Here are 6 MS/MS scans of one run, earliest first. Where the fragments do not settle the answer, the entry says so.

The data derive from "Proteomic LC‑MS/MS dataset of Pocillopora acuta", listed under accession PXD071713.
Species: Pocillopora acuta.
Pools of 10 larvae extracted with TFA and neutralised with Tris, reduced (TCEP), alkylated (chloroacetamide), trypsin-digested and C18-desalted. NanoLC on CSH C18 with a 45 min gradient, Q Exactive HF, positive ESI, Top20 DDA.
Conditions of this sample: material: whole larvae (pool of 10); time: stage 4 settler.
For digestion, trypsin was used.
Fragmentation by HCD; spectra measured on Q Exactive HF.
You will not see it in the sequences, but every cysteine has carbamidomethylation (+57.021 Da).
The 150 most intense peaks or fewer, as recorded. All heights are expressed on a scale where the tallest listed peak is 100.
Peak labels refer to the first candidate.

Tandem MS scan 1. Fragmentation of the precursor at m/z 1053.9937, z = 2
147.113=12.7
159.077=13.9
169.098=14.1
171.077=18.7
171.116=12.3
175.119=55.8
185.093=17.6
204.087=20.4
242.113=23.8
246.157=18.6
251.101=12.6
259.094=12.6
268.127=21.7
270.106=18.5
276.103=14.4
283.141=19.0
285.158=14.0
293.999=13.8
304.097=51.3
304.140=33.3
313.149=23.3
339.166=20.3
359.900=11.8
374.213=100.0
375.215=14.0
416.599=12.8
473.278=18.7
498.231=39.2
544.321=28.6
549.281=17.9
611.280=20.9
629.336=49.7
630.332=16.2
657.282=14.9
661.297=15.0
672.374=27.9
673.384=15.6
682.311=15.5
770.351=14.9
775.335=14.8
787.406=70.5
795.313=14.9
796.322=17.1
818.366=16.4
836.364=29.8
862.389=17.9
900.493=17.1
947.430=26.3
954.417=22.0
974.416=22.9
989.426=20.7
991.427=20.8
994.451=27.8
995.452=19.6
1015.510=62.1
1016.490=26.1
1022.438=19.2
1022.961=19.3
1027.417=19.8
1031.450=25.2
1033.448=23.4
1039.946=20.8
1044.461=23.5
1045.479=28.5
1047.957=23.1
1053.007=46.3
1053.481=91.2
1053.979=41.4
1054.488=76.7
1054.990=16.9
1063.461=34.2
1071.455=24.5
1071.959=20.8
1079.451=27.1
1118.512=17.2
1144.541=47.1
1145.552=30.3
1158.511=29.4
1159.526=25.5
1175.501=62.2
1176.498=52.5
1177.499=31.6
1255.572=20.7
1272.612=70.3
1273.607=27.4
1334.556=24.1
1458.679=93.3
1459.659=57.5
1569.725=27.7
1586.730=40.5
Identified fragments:
y1: 175.119
y2: 246.157
y4: 374.213
y5: 473.278
y6: 544.321
y7: 672.374
y8: 787.406
y9: 900.493
y10: 1015.510
y11: 1144.541
y12: 1272.612
y14: 1458.679
y15: 1586.730
y12-NH3: 1255.572
y15-NH3: 1569.725
parent 2+: 1053.481
y4 M+1: 375.215
parent 2+ M+1: 1053.979
parent 2+ M+2: 1054.488
parent 2+ M+3: 1054.990
y11 M+1: 1145.552
y12 M+1: 1273.607
Rank 1: LASTM[+15.9949]QGEQEDIDQAVGAAR isolated at M+1 (confidence 0.99)
Bonds covered: 13 of 19

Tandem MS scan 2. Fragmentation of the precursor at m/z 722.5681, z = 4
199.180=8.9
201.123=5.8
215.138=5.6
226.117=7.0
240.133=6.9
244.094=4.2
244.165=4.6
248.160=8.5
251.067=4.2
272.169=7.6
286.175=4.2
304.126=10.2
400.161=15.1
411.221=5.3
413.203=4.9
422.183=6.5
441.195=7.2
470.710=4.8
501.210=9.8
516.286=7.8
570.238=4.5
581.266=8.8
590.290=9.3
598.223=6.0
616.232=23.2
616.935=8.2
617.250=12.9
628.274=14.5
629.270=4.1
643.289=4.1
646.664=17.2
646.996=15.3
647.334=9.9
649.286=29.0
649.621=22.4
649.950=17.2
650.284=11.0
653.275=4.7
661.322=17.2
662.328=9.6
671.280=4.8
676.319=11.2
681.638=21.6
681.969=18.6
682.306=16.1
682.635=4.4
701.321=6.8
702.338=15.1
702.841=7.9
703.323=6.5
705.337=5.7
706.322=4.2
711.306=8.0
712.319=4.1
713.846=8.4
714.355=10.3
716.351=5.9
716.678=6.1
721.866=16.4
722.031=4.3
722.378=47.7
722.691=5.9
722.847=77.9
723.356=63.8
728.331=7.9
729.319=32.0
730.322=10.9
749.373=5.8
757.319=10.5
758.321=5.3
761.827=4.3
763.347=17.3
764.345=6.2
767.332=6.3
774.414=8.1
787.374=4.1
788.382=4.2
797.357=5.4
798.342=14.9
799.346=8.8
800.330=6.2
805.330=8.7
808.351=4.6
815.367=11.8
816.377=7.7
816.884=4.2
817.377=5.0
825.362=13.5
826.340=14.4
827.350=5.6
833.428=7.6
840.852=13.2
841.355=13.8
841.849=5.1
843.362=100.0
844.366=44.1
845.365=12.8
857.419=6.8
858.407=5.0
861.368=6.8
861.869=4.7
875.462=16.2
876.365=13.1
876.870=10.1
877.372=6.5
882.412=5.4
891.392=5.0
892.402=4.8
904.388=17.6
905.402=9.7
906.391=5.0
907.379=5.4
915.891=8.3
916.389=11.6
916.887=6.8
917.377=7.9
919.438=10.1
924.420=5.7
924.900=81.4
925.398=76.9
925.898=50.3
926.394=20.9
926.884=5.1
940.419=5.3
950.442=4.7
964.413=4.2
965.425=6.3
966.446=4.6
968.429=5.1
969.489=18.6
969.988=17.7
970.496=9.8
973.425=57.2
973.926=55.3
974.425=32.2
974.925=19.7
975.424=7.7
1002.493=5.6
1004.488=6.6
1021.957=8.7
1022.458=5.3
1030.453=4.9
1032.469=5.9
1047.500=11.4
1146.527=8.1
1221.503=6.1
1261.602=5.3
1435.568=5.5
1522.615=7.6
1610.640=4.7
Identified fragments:
y2: 248.160
y3: 411.221
y5: 628.274
y6: 757.319
y7: 904.388
y8: 1032.469
y9: 1146.527
y12: 1522.615
y12 2+: 761.827
y13 2+: 805.330
y14 2+: 840.852
y15 2+: 876.365
y16 2+: 924.900
y16 3+: 616.935
y17 2+: 973.425
y17 3+: 649.286
y18 2+: 1021.957
y18 3+: 681.638
b3: 400.161
b4: 501.210
b5: 616.232
b6: 729.319
b7: 843.362
b7 2+: 422.183
b8: 940.419
b8 2+: 470.710
y16-H2O 2+: 915.891
y16-NH3 2+: 916.389
y17-H2O 2+: 964.413
b5-H2O: 598.223
b6-H2O: 711.306
b7-H2O: 825.362
b7-NH3: 826.340
b16-H2O 2+: 861.368
a6: 701.321
a7: 815.367
int(PAA): 240.133
int(EN): 244.094
y17 3+ M+1: 649.621
y17 3+ M+2: 649.950
y17 3+ M+3: 650.284
y18 3+ M+1: 681.969
y18 3+ M+2: 682.306
y18 3+ M+3: 682.635
b6 M+1: 730.322
y6 M+1: 758.321
a7 M+1: 816.377
a7 M+2: 817.377
b7-NH3 M+1: 827.350
y14 2+ M+1: 841.355
y14 2+ M+2: 841.849
b7 M+1: 844.366
b7 M+2: 845.365
b16-H2O 2+ M+1: 861.869
y15 2+ M+1: 876.870
y15 2+ M+2: 877.372
y16-NH3 2+ M+1: 916.887
y16 2+ M+1: 925.398
y16 2+ M+2: 925.898
y16 2+ M+3: 926.394
y17 2+ M+1: 973.926
y17 2+ M+2: 974.425
y17 2+ M+3: 974.925
y18 2+ M+1: 1022.458
Rank 1: DFHTDLNPPPAASSCENKFEGCYTK isolated at M+2 (confidence 0.99)
Bonds covered: 18 of 24

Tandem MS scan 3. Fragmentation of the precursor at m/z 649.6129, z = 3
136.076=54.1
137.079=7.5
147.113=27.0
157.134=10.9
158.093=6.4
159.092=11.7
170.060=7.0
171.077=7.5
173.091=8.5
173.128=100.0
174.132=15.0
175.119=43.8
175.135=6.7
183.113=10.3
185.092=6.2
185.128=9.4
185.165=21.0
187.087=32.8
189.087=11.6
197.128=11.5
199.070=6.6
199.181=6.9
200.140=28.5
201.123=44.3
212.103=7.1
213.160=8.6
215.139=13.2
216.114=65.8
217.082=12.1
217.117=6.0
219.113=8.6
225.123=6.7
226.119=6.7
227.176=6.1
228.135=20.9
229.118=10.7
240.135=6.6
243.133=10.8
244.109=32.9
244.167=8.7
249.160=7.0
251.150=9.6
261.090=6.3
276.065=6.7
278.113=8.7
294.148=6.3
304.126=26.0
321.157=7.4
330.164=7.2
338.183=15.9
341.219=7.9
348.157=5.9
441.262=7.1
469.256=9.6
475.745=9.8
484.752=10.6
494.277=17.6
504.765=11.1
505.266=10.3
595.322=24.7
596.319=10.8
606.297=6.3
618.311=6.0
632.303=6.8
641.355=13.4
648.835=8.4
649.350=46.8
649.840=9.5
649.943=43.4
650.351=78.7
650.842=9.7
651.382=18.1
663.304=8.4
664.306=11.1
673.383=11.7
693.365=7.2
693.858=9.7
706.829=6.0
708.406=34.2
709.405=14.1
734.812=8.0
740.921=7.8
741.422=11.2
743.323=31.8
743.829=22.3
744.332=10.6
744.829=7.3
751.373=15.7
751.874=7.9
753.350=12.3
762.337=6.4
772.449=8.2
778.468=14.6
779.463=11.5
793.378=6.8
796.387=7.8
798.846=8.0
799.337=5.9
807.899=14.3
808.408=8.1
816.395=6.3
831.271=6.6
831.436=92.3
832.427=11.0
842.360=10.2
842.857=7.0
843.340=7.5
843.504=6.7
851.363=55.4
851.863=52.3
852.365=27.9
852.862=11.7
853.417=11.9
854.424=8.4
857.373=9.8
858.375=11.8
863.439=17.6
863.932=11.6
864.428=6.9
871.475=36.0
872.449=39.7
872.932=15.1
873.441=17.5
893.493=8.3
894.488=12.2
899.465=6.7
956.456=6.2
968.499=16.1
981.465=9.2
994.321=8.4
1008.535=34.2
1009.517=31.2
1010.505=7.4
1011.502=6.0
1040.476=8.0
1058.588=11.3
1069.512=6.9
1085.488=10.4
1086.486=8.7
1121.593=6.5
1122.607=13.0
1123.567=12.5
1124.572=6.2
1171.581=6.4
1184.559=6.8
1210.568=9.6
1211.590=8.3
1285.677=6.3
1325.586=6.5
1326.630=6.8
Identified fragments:
y1: 175.119
y2: 338.183
y4: 494.277
y5: 595.322
y6: 708.406
y7: 871.475
y8: 1008.535
y8 2+: 504.765
y9: 1123.567
y10: 1210.568
y11 2+: 663.304
y12 2+: 743.323
y14 2+: 851.363
b2: 244.109
y1-NH3: 158.093
y2-NH3: 321.157
y12-NH3 2+: 734.812
y13-H2O 2+: 798.846
y13-NH3 2+: 799.337
y14-H2O 2+: 842.360
a2: 216.114
imm Y: 136.076
imm W: 159.092
imm Y M+1: 137.079
a2 M+1: 217.117
y8 2+ M+1: 505.266
y6 M+1: 709.405
y12 2+ M+1: 743.829
y12 2+ M+2: 744.332
y12 2+ M+3: 744.829
y14-H2O 2+ M+1: 842.857
y14 2+ M+1: 851.863
y14 2+ M+2: 852.365
y14 2+ M+3: 852.862
y9 M+1: 1124.572
Rank 1: GWSECDSDHYLTGVYR isolated at M+2 (confidence 0.99)
Bonds covered: 12 of 15

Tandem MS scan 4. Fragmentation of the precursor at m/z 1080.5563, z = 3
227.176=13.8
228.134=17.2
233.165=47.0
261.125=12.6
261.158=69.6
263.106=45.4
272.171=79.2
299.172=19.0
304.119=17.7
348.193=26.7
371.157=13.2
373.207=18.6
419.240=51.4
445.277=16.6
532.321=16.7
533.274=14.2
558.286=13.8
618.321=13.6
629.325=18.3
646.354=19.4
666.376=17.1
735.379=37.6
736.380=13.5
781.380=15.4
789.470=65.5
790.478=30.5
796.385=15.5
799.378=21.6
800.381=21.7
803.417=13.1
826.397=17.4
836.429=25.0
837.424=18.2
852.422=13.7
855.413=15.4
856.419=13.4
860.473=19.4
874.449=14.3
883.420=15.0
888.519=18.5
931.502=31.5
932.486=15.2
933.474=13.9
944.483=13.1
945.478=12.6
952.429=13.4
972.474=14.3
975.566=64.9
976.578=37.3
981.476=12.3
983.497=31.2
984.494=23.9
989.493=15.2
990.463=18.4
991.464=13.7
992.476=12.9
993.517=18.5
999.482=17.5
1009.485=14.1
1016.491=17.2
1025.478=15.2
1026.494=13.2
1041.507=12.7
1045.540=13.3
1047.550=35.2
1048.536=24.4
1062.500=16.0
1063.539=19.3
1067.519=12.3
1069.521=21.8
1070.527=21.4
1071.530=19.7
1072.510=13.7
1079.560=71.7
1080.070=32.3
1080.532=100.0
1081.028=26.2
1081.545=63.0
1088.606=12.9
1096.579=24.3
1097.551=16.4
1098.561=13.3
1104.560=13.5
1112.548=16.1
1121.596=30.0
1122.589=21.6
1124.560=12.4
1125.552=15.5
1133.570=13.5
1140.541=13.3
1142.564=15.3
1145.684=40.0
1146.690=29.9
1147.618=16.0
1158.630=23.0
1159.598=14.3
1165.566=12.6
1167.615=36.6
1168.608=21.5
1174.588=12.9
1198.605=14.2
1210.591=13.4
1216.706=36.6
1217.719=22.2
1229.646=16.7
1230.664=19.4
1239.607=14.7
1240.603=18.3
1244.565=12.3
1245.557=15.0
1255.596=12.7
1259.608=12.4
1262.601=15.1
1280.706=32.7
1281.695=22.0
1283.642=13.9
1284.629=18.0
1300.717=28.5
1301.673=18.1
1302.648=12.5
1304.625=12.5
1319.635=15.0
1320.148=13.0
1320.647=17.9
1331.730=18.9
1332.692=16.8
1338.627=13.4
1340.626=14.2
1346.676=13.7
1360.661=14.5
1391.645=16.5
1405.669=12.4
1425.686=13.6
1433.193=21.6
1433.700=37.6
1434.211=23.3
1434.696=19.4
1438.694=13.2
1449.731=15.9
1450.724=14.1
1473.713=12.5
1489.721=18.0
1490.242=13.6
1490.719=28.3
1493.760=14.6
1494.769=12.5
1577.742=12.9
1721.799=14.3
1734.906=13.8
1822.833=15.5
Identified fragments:
y3: 373.207
y6: 735.379
y7: 836.429
y8: 983.497
y9: 1096.579
y10: 1167.615
y11: 1280.706
y21 2+: 1198.605
y27 2+: 1490.242
b2: 261.158
b24 2+: 1301.673
y20-NH3 2+: 1125.552
b20-H2O 2+: 1063.539
a2: 233.165
y6 M+1: 736.380
y8 M+1: 984.494
y10 M+1: 1168.608
Rank 1: LFIGGLNEEASEEDIKN[+0.9840]VLAIFTPHQPEK (confidence 0.50); LFIGGLNEEASEEDIKNVLAIFTPHQPEK isolated at M+1 (confidence 0.15); LFIGGLN[+0.9840]EEASEEDIKNVLAIFTPHQPEK (confidence 0.05)

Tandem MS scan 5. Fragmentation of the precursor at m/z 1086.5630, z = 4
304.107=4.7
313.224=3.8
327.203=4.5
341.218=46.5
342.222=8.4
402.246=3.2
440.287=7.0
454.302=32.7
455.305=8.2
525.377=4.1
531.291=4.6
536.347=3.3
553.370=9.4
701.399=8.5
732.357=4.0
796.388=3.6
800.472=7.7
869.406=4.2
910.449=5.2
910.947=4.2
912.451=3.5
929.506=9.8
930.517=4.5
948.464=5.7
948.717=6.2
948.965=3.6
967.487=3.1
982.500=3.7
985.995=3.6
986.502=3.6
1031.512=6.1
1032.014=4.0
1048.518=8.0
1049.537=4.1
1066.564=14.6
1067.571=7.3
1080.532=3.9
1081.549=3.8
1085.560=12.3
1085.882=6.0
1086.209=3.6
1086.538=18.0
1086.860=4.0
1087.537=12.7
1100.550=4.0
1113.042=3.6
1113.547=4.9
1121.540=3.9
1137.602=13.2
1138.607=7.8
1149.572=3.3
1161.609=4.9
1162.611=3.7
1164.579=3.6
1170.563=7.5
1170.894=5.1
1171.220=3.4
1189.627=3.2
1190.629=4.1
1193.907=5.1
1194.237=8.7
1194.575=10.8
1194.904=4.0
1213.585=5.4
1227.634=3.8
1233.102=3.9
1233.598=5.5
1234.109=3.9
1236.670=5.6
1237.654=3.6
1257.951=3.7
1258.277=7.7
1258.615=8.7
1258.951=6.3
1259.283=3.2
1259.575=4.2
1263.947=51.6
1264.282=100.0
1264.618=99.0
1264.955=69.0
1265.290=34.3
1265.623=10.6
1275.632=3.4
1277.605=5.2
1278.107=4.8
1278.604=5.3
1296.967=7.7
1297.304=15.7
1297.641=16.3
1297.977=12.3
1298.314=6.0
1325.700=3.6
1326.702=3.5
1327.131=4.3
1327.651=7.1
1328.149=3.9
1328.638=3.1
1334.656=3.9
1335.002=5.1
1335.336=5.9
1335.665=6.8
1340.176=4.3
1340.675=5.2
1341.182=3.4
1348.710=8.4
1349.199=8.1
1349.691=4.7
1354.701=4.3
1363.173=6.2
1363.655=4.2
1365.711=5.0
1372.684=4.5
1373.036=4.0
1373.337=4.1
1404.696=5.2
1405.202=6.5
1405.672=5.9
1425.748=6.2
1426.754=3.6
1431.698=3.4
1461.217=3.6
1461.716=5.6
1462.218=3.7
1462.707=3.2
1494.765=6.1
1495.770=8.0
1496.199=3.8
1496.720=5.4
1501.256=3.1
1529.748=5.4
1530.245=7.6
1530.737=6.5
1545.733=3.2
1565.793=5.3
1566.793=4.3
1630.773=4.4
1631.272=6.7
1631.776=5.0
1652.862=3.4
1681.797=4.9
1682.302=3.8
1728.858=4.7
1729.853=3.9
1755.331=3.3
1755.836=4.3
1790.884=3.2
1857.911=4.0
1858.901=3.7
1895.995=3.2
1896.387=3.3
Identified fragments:
y3: 402.246
y4: 531.291
y6: 701.399
y7: 800.472
y8: 929.506
y9: 1066.564
y10: 1137.602
y11: 1236.670
y12: 1365.711
y13: 1494.765
y14: 1565.793
y15: 1728.858
y16: 1857.911
y17 2+: 985.995
y20 2+: 1164.579
y23 2+: 1340.176
y24 2+: 1404.696
y25 2+: 1461.217
y26 2+: 1529.748
y28 2+: 1630.773
y31 3+: 1193.907
y33 3+: 1263.947
y34 3+: 1296.967
y35 3+: 1334.656
b3: 341.218
b4: 454.302
b5: 553.370
y9-NH3: 1049.537
y12-NH3: 1348.710
b5-NH3: 536.347
a3: 313.224
a5: 525.377
b3 M+1: 342.222
b4 M+1: 455.305
y8 M+1: 930.517
y17 2+ M+1: 986.502
y9 M+1: 1067.571
y10 M+1: 1138.607
y31 3+ M+1: 1194.237
y31 3+ M+2: 1194.575
y31 3+ M+3: 1194.904
y33 3+ M+1: 1264.282
y33 3+ M+2: 1264.618
y33 3+ M+3: 1264.955
y34 3+ M+1: 1297.304
y34 3+ M+2: 1297.641
y34 3+ M+3: 1297.977
y35 3+ M+1: 1335.002
y35 3+ M+2: 1335.336
y35 3+ M+3: 1335.665
y23 2+ M+1: 1340.675
y23 2+ M+2: 1341.182
y24 2+ M+1: 1405.202
y25 2+ M+1: 1461.716
y25 2+ M+2: 1462.218
y13 M+1: 1495.770
y26 2+ M+1: 1530.245
y26 2+ M+2: 1530.737
y14 M+1: 1566.793
y28 2+ M+1: 1631.272
y28 2+ M+2: 1631.776
y15 M+1: 1729.853
y16 M+1: 1858.901
Rank 1: NILLVPIAFTSDHIETLHELDIEYAEEVAHEVGIENIR isolated at M+1 (confidence 0.99)
Bonds covered: 24 of 37

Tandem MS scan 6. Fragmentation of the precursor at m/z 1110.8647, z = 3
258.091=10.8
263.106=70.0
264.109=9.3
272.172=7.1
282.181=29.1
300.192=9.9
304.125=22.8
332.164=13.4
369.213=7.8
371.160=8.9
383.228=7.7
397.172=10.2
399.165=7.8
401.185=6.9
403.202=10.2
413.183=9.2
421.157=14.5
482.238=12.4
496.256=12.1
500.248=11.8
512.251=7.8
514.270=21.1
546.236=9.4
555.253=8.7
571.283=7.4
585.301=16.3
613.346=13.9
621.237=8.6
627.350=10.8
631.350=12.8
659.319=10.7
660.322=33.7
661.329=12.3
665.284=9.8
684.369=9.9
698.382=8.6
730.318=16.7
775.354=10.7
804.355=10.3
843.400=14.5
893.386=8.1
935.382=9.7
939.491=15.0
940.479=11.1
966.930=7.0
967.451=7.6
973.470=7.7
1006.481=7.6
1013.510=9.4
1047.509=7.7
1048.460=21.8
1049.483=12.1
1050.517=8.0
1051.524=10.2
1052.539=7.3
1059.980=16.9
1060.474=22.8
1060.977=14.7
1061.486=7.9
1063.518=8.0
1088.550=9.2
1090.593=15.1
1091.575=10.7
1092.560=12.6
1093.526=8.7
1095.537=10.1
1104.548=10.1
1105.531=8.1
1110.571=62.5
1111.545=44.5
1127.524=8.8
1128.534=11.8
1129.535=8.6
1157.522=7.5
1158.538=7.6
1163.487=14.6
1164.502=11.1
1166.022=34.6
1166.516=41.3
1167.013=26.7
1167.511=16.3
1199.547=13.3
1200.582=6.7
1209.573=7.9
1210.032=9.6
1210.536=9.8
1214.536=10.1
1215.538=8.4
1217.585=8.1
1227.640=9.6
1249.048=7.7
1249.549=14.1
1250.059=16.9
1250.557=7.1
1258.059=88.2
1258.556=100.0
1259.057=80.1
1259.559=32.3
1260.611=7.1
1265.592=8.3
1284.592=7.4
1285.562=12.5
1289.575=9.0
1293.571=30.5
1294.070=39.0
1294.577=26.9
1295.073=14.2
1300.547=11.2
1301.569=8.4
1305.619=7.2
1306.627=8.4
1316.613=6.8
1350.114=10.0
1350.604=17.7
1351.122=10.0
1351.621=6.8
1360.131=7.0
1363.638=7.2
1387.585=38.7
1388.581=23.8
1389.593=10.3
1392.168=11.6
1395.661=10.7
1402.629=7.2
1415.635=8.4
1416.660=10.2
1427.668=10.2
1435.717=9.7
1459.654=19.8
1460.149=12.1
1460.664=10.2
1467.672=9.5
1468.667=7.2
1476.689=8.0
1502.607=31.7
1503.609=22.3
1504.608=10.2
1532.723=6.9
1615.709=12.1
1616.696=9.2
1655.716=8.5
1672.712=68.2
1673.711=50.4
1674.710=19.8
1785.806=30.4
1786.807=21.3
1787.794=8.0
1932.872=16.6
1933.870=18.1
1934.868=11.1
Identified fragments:
y5: 660.322
y6: 775.354
y7: 935.382
y8: 1048.460
y9: 1163.487
y10: 1300.547
y11: 1387.585
y12: 1502.607
y13: 1615.709
y14: 1672.712
y15: 1785.806
y16: 1932.872
y16 2+: 966.930
y17 2+: 1059.980
y19 2+: 1166.022
y21 2+: 1258.059
y22 2+: 1293.571
y23 2+: 1350.114
y24 2+: 1415.635
b3: 300.192
b6: 631.350
y19-NH3 2+: 1157.522
y21-H2O 2+: 1249.048
y21-NH3 2+: 1249.549
y22-H2O 2+: 1284.592
b3-H2O: 282.181
b6-H2O: 613.346
b27-NH3 2+: 1476.689
int(ISM): 332.164
int(LAPS): 369.213
int(PSPD): 397.172
int(PDW): 399.165
int(SMLA): 403.202
int(PDWF): 546.236
int(PDWFI): 659.319
int(PSPDWF): 730.318
y5 M+1: 661.329
y17 2+ M+1: 1060.474
y17 2+ M+2: 1060.977
y17 2+ M+3: 1061.486
y19 2+ M+1: 1166.516
y19 2+ M+2: 1167.013
y19 2+ M+3: 1167.511
y21-NH3 2+ M+1: 1250.059
y21-NH3 2+ M+2: 1250.557
y21 2+ M+1: 1258.556
y21 2+ M+2: 1259.057
y21 2+ M+3: 1259.559
y22 2+ M+1: 1294.070
y22 2+ M+2: 1294.577
y22 2+ M+3: 1295.073
y23 2+ M+1: 1350.604
y11 M+1: 1388.581
y11 M+2: 1389.593
y12 M+1: 1503.609
y12 M+2: 1504.608
y14 M+1: 1673.711
y14 M+2: 1674.710
y15 M+1: 1786.807
y16 M+1: 1933.870
y16 M+2: 1934.868
Rank 1: VSLISMLAPSPDWFIGIDSHDLCDNGQWR isolated at M+1 (confidence 0.99)
Bonds covered: 19 of 28